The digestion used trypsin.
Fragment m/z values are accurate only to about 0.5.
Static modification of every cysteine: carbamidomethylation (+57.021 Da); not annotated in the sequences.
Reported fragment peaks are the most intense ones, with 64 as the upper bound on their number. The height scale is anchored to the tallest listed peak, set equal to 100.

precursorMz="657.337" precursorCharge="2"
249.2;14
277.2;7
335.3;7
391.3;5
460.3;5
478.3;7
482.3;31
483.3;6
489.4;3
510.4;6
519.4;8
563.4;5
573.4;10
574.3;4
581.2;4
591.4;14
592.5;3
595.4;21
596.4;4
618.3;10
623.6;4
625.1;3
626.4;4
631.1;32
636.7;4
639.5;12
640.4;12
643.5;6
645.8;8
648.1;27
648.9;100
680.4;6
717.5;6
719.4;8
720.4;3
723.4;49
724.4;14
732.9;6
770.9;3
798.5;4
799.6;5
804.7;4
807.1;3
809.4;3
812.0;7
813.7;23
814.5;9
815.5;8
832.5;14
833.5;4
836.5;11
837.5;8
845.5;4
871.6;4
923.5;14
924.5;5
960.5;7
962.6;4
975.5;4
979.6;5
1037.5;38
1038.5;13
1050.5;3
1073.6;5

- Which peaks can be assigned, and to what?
  335.3 y2, 482.3 y3, 595.4 y4, 723.4 y5, 836.5 y6, 923.5 y7, 1037.5 y8, 519.4 y8 2+, 277.2 b2, 391.3 b3, 478.3 b4, 591.4 b5, 719.4 b6, 832.5 b7, 979.6 b8, 460.3 b4-H2O, 573.4 b5-H2O, 962.6 b8-NH3, 249.2 a2, 563.4 a5, 483.3 y3 isotope, 592.5 b5 isotope, 596.4 y4 isotope, 720.4 b6 isotope, 724.4 y5 isotope, 833.5 b7 isotope, 924.5 y7 isotope, 1038.5 y8 isotope

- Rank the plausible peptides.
  YINSLQIFCR (very high, 99%)